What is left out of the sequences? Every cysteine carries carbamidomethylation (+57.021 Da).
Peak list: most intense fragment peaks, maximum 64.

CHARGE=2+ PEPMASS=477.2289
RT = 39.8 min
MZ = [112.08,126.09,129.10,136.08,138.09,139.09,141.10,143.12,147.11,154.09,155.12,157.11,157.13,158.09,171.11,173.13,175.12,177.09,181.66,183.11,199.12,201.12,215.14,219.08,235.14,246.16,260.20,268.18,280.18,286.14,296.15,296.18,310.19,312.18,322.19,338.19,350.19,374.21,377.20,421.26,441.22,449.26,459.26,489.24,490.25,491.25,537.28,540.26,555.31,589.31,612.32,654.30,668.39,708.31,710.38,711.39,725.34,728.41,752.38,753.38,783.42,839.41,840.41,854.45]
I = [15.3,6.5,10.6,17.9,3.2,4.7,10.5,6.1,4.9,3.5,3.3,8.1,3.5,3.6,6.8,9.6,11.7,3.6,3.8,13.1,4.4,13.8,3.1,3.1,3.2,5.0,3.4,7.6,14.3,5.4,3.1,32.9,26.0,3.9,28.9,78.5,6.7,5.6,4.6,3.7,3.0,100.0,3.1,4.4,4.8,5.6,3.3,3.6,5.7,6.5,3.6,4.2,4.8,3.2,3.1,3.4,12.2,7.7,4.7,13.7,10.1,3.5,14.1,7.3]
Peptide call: EVANYMAR
Confidence: good, 90%
PTMs: none
Elemental formula: C40H64N12O13S
Explained intensity: 14%
Backbone bonds with an ion: 6 of 7
Source protein: Glycerol-3-phosphate dehydrogenase 2 (glpD2, P9WN79)
Organism: Mycobacterium tuberculosis
Precursor neutral mass: 952.443 Da
Order not fixed by the main ion series: E1-V2
Peak identities: immonium Y (136.08); y1-H2O (157.11); y1-NH3 (158.09); y1 (175.12); a2 (201.12); y2 (246.16); y3 (377.20); y4 (540.26); y5 (654.30); b6 (708.31); y6 (725.34)

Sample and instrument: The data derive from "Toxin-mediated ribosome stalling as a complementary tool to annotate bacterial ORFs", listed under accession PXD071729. The biological material was derived from Mycobacterium tuberculosis H37Rv. Protein digestion was performed with trypsin. The instrument used was Orbitrap Eclipse.